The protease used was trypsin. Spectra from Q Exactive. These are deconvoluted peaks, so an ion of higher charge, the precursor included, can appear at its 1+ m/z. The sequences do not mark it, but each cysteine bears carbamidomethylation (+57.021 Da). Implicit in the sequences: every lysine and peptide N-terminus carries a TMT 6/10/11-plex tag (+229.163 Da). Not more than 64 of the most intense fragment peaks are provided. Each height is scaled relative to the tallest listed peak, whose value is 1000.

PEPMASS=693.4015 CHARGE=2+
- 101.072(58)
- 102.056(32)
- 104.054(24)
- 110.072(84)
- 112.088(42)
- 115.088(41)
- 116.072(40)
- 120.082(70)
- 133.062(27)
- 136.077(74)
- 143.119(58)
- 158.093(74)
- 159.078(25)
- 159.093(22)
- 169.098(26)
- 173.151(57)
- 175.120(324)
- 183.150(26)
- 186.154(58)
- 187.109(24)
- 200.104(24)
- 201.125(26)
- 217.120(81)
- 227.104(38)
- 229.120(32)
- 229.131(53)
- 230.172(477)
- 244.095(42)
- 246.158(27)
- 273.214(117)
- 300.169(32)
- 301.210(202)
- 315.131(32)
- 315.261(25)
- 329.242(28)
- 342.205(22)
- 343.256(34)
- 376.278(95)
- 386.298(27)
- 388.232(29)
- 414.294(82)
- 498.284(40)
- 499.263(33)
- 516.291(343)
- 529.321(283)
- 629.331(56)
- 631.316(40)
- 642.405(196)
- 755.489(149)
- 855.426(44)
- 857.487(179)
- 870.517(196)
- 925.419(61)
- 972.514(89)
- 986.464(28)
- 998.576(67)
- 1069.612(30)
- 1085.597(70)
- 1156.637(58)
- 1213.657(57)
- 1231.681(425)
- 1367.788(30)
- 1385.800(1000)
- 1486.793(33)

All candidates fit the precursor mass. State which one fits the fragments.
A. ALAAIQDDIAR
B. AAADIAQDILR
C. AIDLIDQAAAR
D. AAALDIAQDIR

C fits best.

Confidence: confident
Explained peaks: [(101.072, "immonium Q"), (112.088, "immonium R-NH3"), (158.093, "y(1)-NH3"), (175.120, "y(1)"), (200.104, "QA internal"), (201.125, "ID-CO internal"), (229.120, "ID internal"), (229.131, "y(2)-NH3"), (230.172, "whole tag"), (244.095, "DQ internal"), (246.158, "y(2)"), (273.214, "a(1)"), (300.169, "y(3)-NH3"), (301.210, "b(1)"), (315.131, "DQA internal"), (342.205, "IDL internal"), (386.298, "a(2)"), (388.232, "y(4)"), (414.294, "b(2)"), (499.263, "y(5)-NH3"), (516.291, "y(5)"), (529.321, "b(3)"), (631.316, "y(6)"), (642.405, "b(4)"), (755.489, "b(5)"), (857.487, "y(8)"), (870.517, "b(6)"), (972.514, "y(9)"), (998.576, "b(7)"), (1069.612, "b(8)"), (1085.597, "y(10)"), (1385.800, "parent")]